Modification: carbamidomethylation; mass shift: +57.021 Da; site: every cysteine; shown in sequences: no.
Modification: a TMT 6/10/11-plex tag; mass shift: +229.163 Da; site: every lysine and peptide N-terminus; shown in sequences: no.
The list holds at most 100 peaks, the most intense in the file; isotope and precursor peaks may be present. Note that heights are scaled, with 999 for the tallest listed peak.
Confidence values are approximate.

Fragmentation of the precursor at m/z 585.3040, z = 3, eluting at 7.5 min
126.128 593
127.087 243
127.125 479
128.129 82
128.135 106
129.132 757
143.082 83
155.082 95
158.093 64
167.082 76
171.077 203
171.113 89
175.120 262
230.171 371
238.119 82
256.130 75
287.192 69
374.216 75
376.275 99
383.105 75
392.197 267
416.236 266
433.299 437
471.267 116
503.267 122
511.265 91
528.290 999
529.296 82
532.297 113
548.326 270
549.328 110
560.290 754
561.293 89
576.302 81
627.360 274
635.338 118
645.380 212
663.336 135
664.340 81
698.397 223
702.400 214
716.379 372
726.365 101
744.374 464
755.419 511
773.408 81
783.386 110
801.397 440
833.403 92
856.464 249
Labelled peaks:
175.120 y(1) +R
374.216 y(4) +AGA
471.267 y(5) +P
528.290 y(6) +G
627.360 y(7) +V
698.397 y(8) +A
755.419 y(9) +G
856.464 y(10) +T
287.192 b(1) +G
416.236 b(2) +E
503.267 b(3) +S
560.290 b(4) +G
744.374 b(6) +PS
801.397 b(7) +G
158.093 y(1)-17
511.265 y(6)-17
726.365 b(6)-18
783.386 b(7)-18
532.297 a(4)
716.379 a(6)
127.087 GP-28 internal
155.082 GP internal
171.113 AV internal
238.119 GPT-18 internal
256.130 GPT internal
230.171 tag ion
126.128 tag reporter
127.125 tag reporter
128.129 tag reporter
128.135 tag reporter
129.132 tag reporter
529.296 y(6)+i
561.293 b(4)+i
Peptide candidates:
1. GESGPSGPTGAVGPAGAR [very strong, 99%]
Mods: only the fixed ones; Calculated monoisotopic mass: 1752.8958 Da; Precursor error: -3.2 ppm; Intensity explained: 77%; Bonds covered: 14 of 17; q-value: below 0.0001; Neutral mass: 1752.890 Da; Residues the ladder does not order: P5-S6, A15-A17

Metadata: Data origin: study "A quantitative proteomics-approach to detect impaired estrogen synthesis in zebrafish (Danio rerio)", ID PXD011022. Sample species: Danio rerio. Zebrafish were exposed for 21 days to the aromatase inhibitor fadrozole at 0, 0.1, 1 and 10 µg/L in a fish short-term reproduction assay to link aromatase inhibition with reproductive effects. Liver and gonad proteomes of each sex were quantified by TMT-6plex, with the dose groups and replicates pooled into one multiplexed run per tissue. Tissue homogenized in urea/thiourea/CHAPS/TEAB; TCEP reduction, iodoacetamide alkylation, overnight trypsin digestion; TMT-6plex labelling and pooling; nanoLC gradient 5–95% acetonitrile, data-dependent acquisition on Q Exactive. The sample: material: testis; time: 21 days exposure. Peptides were produced with trypsin as the protease. Tandem mass spectra were obtained on Q Exactive.